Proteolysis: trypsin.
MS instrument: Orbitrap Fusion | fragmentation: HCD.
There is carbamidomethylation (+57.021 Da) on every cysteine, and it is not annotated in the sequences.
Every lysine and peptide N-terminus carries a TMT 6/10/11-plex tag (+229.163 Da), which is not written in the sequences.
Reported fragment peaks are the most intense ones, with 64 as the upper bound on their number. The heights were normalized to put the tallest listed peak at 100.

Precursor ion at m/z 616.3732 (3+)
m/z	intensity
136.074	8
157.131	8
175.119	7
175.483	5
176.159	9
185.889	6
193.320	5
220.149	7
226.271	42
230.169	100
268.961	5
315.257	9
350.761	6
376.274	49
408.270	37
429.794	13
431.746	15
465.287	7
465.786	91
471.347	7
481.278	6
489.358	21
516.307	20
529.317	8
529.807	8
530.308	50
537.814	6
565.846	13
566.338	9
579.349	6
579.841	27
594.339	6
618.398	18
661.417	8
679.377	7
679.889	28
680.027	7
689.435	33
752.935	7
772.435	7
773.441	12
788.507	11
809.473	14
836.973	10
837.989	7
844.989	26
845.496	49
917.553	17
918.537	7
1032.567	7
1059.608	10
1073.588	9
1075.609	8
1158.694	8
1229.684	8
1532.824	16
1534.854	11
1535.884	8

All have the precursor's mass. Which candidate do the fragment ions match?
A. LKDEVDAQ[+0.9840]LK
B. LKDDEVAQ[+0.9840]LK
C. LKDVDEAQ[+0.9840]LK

Option B.

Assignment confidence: 99%
Identified fragments:
230.169: tag ion
315.257: a1
350.761: b2²⁺
376.274: y1
408.270: b3²⁺
465.786: b4²⁺
471.347: y2-H2O
489.358: y2
530.308: b5²⁺
579.841: b6²⁺
618.398: y3
679.889: b8²⁺
689.435: y4
752.935: y9²⁺
788.507: y5
917.553: y6
1032.567: y7
1059.608: b5
1158.694: b6